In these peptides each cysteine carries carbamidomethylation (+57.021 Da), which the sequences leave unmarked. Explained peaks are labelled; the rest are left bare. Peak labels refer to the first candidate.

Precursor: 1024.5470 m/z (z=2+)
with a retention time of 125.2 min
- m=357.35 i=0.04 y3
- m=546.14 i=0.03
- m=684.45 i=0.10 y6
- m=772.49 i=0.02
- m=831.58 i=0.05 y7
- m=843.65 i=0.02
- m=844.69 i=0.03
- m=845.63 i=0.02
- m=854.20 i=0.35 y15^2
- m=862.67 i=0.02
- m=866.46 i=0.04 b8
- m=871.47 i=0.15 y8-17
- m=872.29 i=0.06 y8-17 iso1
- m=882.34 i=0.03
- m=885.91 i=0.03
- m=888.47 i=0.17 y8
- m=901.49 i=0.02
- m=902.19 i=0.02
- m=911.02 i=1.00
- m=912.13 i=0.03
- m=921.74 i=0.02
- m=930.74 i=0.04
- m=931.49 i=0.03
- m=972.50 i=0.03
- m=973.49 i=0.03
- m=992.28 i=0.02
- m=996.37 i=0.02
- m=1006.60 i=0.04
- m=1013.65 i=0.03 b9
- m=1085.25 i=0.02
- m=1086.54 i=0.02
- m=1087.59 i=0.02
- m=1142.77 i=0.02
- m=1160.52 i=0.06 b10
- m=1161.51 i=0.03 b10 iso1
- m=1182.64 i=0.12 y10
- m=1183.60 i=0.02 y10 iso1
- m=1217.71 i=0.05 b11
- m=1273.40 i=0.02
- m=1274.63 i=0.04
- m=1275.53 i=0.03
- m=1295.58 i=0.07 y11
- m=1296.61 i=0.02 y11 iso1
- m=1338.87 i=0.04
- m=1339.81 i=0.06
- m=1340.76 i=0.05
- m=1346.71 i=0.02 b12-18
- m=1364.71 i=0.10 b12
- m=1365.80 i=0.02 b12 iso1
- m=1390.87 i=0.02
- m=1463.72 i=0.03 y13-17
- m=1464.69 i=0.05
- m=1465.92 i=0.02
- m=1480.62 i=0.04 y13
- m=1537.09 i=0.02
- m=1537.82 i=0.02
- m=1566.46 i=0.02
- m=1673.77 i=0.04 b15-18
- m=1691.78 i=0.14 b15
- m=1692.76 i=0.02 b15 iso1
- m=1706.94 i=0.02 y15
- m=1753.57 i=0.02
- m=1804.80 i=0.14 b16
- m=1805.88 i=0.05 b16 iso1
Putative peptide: LDLPEGQLFFGFPMVLPK
Confidence: 99%
Elemental formula: C100H150N20O24S | Calculated mass: 2047.0853 Da | Order not shown by the fragments: L1-L3, P4-E5, G6-Q7, P13-V15, P17-K18

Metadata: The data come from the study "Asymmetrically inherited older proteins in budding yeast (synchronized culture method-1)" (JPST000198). The sample comes from Saccharomyces cerevisiae. Sample conditions: material: mother cells; treatment: alpha-factor synchronization; time: one cell cycle after G1 release; fraction: fraction 3. The peptides come from proteins digested with trypsin. Source instrument: LTQ Orbitrap. Fragments were measured at unit resolution, so match them within 0.5 m/z.